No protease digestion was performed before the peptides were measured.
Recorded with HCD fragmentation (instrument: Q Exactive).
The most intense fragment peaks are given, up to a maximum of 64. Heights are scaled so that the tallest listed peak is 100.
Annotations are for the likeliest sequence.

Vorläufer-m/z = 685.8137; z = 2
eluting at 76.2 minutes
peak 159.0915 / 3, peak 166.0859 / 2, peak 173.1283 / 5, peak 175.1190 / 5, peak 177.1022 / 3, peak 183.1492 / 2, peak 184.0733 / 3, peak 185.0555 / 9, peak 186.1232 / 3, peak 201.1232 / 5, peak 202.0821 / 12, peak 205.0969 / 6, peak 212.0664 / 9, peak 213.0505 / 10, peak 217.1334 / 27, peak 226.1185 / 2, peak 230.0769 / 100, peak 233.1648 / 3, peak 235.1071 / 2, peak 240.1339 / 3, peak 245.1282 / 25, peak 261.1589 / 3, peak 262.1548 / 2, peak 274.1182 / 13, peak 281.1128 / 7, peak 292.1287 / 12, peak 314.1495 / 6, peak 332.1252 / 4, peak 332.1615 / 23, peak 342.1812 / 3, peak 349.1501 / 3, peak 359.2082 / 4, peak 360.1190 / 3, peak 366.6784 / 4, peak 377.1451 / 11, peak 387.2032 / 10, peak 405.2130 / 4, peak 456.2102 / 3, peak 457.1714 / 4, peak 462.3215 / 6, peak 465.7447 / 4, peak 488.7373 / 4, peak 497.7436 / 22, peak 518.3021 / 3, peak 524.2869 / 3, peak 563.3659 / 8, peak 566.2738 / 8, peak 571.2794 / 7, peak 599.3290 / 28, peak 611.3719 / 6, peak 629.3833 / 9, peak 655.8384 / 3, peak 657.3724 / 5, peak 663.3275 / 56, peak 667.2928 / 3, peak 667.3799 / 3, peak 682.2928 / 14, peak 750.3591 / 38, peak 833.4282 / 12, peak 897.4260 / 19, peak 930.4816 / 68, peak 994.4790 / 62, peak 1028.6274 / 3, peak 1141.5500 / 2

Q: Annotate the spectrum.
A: 175.1190 y1 +R; 566.2738 y4 +PFM[Oxidation]; 663.3275 y5 +P; 750.3591 y6 +S; 897.4260 y7 +F; 994.4790 y8 +P; 497.7436 y8(2+); 1141.5500 y9 +F; 571.2794 y9(2+); 230.0769 b2 +DN; 377.1451 b3 +F; 599.3290 y5-CH4SO; 366.6784 y6-H2O(2+); 833.4282 y7-CH4SO; 930.4816 y8-CH4SO; 465.7447 y8-CH4SO(2+); 488.7373 y8-H2O(2+); 212.0664 b2-H2O; 213.0505 b2-NH3; 360.1190 b3-NH3; 457.1714 b4-NH3; 202.0821 a2; 349.1501 a3; 217.1334 int. FP-CO; 235.1071 int. FS; 245.1282 int. FP; 314.1495 int. PFS-H2O; 332.1615 int. PFS; 342.1812 int. PPF

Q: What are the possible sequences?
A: DNFPFSPPFM[Oxidation]R - 99%